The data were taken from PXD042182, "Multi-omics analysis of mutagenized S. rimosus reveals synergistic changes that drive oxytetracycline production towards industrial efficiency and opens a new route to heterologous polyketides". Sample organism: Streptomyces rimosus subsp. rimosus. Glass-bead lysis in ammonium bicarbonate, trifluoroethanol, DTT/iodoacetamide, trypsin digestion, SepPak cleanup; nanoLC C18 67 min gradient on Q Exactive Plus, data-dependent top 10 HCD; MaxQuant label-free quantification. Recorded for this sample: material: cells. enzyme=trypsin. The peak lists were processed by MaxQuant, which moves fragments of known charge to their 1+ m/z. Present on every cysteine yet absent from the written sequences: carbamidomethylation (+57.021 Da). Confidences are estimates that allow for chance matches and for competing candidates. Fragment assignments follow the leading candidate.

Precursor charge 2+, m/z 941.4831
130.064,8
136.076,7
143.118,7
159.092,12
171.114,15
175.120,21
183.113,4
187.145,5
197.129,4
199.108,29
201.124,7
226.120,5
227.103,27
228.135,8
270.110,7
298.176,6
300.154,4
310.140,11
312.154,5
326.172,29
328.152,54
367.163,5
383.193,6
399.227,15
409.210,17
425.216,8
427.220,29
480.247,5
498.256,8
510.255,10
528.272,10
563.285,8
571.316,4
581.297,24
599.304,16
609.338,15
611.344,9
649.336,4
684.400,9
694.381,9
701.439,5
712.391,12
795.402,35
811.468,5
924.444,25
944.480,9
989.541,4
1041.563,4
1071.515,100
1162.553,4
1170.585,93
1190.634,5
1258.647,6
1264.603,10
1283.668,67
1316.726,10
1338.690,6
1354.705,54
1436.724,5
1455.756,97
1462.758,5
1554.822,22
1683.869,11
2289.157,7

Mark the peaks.
| m/z | ion |
|---|---|
| 175.120 | y1 |
| 425.216 | y3 |
| 609.338 | y5 |
| 795.402 | y7 |
| 924.444 | y8 |
| 1071.515 | y9 |
| 1170.585 | y10 |
| 1283.668 | y11 |
| 1354.705 | y12 |
| 1455.756 | y13 |
| 1554.822 | y14 |
| 1683.869 | y15 |
| 199.108 | b2 |
| 328.152 | b3 |
| 427.220 | b4 |
| 528.272 | b5 |
| 599.304 | b6 |
| 712.391 | b7 |
| 310.140 | b3-H2O |
| 409.210 | b4-H2O |
| 510.255 | b5-H2O |
| 581.297 | b6-H2O |
| 694.381 | b7-H2O |
| 171.114 | a2 |
| 300.154 | a3 |
| 399.227 | a4 |
| 684.400 | a7 |
| 183.113 | internal-VT-H2O |
| 201.124 | internal-VT |
| 227.103 | internal-PE |
| 326.172 | internal-PEV |
| 498.256 | internal-PEVTA |
| 611.344 | internal-PEVTAL |
| 136.076 | Imm-Y |

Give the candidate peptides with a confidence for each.
TPEVTALVFEGEALSYR [secure, 99%]

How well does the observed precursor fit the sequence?
Against the calculated m/z of 941.4833, the error is -0.2 ppm.